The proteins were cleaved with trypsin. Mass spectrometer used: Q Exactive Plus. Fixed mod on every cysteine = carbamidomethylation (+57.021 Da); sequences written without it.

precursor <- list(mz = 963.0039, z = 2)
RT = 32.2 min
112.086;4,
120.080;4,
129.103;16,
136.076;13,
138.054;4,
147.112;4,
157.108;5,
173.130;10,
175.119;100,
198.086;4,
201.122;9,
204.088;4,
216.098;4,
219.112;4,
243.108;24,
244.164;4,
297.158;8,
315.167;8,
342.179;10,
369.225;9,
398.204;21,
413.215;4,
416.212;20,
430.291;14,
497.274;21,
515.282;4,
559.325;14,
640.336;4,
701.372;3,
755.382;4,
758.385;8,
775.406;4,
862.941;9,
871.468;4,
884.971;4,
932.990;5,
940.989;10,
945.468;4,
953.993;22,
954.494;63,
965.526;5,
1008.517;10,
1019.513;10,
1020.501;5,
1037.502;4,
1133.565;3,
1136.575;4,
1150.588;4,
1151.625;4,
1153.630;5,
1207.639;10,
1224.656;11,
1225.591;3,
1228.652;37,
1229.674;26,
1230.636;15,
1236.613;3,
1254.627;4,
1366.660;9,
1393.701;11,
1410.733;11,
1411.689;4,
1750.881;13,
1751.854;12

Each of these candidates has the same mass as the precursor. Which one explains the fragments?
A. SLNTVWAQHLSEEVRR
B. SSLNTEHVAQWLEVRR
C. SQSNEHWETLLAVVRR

Best fit: A
b and y ion matches: 17 for A, 5 for B and 4 for C.

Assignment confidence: very high, 99%
Assigned peaks: 175.119 is y1, 430.291 is y3, 559.325 is y4, 775.406 is y6, 1153.630 is y9, 1224.656 is y10, 1410.733 is y11, 862.941 is y14^2, 201.122 is b2, 315.167 is b3, 416.212 is b4, 515.282 is b5, 701.372 is b6, 1037.502 is b9, 1150.588 is b10, 1366.660 is b12, 1750.881 is b15, 157.108 is y1-H2O, 758.385 is y6-NH3, 871.468 is y7-NH3, 1008.517 is y8-NH3, 1136.575 is y9-NH3, 1207.639 is y10-NH3, 1393.701 is y11-NH3, 297.158 is b3-H2O, 398.204 is b4-H2O, 497.274 is b5-H2O, 755.382 is b7-NH3, 1019.513 is b9-H2O, 1020.501 is b9-NH3, 1133.565 is b10-NH3, 173.130 is a2, 953.993 is precursor-H2O^2, 954.494 is precursor-NH3^2, 198.086 is int NT-H2O, 216.098 is int NT, 112.086 is imm R-NH3